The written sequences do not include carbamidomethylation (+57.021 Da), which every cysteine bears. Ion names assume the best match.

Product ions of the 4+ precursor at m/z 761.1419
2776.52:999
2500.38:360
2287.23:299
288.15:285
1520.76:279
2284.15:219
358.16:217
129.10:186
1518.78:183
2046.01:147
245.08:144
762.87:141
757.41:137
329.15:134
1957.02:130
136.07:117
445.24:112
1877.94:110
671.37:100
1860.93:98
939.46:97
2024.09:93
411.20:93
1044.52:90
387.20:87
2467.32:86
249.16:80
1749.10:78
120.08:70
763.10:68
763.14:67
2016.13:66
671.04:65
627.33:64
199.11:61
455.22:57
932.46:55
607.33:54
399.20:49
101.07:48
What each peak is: 101.07 (imm Q) | 245.08 (b2) | 288.15 (y3) | 358.16 (b3) | 1957.02 (y19-18)
Peptide: DEILPTTPISEQKGGKPEPPAM[Oxidation]PQPVPTA (confidence 60%)
Observed mass: 3040.538 Da

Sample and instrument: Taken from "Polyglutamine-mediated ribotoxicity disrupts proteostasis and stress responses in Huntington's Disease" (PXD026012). The study covers Homo sapiens and Mus musculus. Experimental condition: method: HCD, Orbitrap MS/MS peak list (MaxQuant). Enzyme: trypsin. Peaks come from MaxQuant's processed lists, in which most multiply charged fragments are given as 1+.